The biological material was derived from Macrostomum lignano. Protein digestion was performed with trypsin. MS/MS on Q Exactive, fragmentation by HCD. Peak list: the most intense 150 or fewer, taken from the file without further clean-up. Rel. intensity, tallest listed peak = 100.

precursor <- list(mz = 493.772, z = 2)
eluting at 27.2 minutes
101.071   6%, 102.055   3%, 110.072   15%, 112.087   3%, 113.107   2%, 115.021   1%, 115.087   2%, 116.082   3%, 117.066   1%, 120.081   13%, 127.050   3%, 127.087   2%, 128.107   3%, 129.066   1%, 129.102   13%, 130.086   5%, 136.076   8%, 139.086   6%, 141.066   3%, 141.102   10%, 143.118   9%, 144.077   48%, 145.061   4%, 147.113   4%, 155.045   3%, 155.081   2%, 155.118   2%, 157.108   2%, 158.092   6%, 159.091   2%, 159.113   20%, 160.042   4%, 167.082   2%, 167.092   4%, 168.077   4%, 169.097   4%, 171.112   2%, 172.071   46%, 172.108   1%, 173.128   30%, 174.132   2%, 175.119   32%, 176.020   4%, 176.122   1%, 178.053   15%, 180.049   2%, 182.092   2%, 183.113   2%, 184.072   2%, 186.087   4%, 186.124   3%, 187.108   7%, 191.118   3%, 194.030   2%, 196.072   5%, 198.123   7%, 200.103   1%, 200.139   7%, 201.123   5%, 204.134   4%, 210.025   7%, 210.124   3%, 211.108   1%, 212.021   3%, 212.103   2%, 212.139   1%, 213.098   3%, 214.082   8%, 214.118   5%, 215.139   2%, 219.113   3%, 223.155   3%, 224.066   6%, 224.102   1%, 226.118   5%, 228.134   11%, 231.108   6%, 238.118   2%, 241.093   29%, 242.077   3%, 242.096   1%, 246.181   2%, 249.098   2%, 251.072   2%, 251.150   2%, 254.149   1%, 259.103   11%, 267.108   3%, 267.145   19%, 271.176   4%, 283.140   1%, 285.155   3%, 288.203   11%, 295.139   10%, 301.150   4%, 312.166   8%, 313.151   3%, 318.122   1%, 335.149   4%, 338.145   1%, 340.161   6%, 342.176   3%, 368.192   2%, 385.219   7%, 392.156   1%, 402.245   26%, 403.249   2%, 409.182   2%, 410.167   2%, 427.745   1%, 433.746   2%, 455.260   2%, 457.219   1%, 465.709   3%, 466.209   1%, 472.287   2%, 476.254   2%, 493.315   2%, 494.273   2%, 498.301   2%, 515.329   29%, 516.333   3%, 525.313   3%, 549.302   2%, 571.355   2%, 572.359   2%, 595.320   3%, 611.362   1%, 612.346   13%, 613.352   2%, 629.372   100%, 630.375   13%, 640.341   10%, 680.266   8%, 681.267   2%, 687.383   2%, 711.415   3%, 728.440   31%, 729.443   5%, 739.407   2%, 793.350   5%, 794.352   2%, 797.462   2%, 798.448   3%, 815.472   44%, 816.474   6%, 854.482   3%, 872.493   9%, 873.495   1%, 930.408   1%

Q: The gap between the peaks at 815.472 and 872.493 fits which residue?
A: The spacing comes out at 57.021. That corresponds to glycine (G), residue mass 57.021.

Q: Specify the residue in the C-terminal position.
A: R, that is, arginine.

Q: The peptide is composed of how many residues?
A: Number of residues: 9.

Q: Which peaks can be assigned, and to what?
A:
immonium R-NH3: 112.087
int GS-CO: 117.066
int GS-H2O: 127.050
a2: 144.077
int GS: 145.061
y1-H2O: 157.108
y1-NH3: 158.092
int SV-CO: 159.113
int SV-H2O: 169.097
b2: 172.071
y1: 175.119
y1 isotope: 176.122
int VN-CO: 186.124
int SV: 187.108
int NL-CO: 200.139
int VN: 214.118
int NL: 228.134
a3: 231.108
b3-H2O: 241.093
b3-H2O isotope: 242.096
b3: 259.103
y2-NH3: 271.176
int SVN-H2O: 283.140
y2: 288.203
int SVN: 301.150
b4-H2O: 340.161
int NLN: 342.176
y3-NH3: 385.219
y3: 402.245
y3 isotope: 403.249
y8-H2O++: 427.745
int NLNL: 455.260
y4-NH3: 498.301
y4: 515.329
y4 isotope: 516.333
y5-NH3: 612.346
y5-NH3 isotope: 613.352
y5: 629.372
y5 isotope: 630.375
y6-NH3: 711.415
y6: 728.440
y6 isotope: 729.443
y7-H2O: 797.462
y7-NH3: 798.448
y7: 815.472
y7 isotope: 816.474
y8-H2O: 854.482
y8: 872.493
y8 isotope: 873.495

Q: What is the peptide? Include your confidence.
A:
* (cam)-GGSVNLNLR	fairly confident, 90%

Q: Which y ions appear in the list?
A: y1, y2, y3, y4, y5, y6, y7 and y8.